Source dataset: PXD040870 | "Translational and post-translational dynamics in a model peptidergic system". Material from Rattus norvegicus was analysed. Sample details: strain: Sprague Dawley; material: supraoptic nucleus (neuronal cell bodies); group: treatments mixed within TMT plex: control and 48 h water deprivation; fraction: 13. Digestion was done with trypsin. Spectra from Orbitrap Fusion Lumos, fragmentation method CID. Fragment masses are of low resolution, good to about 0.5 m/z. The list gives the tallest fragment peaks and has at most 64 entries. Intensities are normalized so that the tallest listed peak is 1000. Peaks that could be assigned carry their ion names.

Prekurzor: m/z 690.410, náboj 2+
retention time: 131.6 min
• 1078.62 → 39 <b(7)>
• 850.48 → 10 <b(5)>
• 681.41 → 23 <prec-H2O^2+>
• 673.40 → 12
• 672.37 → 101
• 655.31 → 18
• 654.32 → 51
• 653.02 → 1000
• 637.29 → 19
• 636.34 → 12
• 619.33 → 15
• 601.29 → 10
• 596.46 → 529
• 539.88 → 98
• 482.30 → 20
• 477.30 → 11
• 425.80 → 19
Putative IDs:
#1 [TMTpro]-ATPIYLDILG | 0.90
PTMs: a TMTpro tag on the N-terminus | Molecular formula: C59[13C]7H107N11[15N]2O18 | Intensity explained: 4% | Bond coverage: 2 of 9 | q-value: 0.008